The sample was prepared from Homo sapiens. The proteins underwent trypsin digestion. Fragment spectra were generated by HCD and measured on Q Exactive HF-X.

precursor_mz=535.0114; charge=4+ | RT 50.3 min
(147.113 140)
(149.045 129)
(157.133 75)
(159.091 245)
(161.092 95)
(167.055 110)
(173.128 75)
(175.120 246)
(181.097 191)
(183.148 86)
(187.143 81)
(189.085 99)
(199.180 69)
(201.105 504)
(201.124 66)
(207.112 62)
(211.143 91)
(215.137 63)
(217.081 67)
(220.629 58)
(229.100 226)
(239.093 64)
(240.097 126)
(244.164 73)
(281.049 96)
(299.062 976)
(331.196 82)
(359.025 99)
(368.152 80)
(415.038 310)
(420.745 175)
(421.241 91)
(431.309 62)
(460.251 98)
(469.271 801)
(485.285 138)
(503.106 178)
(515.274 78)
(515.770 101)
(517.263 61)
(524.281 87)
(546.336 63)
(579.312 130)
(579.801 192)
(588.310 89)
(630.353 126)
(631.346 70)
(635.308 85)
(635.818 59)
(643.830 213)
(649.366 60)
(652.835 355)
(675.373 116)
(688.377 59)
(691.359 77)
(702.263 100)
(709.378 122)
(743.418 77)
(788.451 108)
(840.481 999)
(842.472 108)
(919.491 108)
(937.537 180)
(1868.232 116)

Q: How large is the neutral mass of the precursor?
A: 2136.016 Da, i.e. (m/z − 1.00728) × 4.

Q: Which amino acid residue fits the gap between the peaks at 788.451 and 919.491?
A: The residue matching the gap of 131.040 is methionine (M), residue mass 131.040.

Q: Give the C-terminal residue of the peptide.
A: Arginine, symbol R.

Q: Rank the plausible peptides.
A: TSEESWIEQQMLEDKKR, probability 0.99

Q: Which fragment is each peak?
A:
ion	m/z
immonium W	159.091
a2	161.092
y1	175.120
b2	189.085
y3	431.309
y7++	460.251
y8-H2O++	515.274
y8-NH3++	515.770
y8++	524.281
y4	546.336
y9-H2O++	579.312
y9-NH3++	579.801
y9++	588.310
y10-H2O++	643.830
y10++	652.835
y5	675.373
b6-H2O	702.263
y11++	709.378
y6	788.451
y7	919.491

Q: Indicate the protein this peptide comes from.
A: OTU domain-containing protein 5 (OTUD5, Q96G74), residues 371 to 387.

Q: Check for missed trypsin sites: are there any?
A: Yes; the enzyme missed 2, after K15 and K16.

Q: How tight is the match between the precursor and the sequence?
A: The calculated m/z equals 535.0112; accordingly, the error equals +0.4 ppm.